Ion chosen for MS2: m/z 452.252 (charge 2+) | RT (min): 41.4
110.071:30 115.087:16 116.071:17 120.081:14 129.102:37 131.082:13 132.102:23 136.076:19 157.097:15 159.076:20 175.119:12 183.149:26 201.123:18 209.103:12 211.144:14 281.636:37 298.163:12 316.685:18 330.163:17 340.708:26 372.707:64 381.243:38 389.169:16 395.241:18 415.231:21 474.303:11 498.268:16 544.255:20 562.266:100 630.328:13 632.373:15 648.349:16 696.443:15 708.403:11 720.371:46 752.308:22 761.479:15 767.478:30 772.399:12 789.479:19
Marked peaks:
131.082 → a2
132.102 → y1
159.076 → b2
281.636 → b5^2
330.163 → b6^2
415.231 → b4
498.268 → b5-64
544.255 → b5-18
562.266 → b5
708.403 → b7-64
772.399 → b7
Best candidate: TGQKM[+15.9949]PLI
Match confidence: 99%
Calculated monoisotopic mass: 902.4895 Da; Bond coverage: 5 of 7; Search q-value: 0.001; Species: Homo sapiens; Measured neutral mass: 902.489 Da; Stretches of unproven order: T1-G2, Q3-K4

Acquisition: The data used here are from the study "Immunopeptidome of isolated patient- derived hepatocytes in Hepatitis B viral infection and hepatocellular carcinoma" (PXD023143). The sample under study is from Homo sapiens. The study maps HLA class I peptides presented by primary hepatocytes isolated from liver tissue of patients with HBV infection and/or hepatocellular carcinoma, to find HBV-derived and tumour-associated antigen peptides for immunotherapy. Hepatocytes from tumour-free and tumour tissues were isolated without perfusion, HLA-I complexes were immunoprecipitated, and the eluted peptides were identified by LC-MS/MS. Sample conditions: extract: HLA-I bound peptides (immunoprecipitation). Digestion: none; peptides measured without protease treatment. Acquisition: HCD on Orbitrap Fusion Lumos.